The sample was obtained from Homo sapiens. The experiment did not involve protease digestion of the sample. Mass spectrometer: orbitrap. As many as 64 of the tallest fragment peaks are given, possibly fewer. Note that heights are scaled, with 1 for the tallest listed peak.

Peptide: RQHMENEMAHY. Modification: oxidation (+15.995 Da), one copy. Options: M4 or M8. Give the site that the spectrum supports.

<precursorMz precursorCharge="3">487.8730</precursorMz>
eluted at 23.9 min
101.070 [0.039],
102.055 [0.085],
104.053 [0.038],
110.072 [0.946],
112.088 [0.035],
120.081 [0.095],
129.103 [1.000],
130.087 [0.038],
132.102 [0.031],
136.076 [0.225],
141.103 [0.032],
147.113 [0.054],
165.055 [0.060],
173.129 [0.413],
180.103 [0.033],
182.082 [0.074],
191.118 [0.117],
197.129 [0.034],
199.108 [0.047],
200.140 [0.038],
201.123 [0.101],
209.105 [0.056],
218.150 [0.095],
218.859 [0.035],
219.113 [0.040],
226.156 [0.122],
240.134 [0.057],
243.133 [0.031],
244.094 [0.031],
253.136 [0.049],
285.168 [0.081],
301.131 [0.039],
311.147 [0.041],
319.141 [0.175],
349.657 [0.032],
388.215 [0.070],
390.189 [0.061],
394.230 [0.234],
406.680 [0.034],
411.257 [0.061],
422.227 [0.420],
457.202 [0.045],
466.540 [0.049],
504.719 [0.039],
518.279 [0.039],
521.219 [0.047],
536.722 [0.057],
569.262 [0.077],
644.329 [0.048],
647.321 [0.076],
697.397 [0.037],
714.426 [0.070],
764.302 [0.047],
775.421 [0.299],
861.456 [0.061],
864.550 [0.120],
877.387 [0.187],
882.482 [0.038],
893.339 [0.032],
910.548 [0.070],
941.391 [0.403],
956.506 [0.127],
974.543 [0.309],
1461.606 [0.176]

Take b4 at 569.262, y6 at 764.302 and b7 at 941.391: this evidence fits M4 and not M8. The site is M4, and the peptide is written RQHM[+15.9949]ENEMAHY.

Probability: 99%
Peak labels: 182.082 (y1), 319.141 (y2), 521.219 (y4), 764.302 (y6), 285.168 (b2), 422.227 (b3), 569.262 (b4), 349.657 (b5++), 406.680 (b6++), 941.391 (b7), 536.722 (b8++), 301.131 (y2-H2O), 877.387 (b7-CH4SO), 394.230 (a3), 466.540 (parent-CH4SO+++), 1461.606 (parent), 101.070 (imm Q), 102.055 (imm E), 104.053 (imm M), 110.072 (imm H), 112.088 (imm R-NH3), 136.076 (imm Y)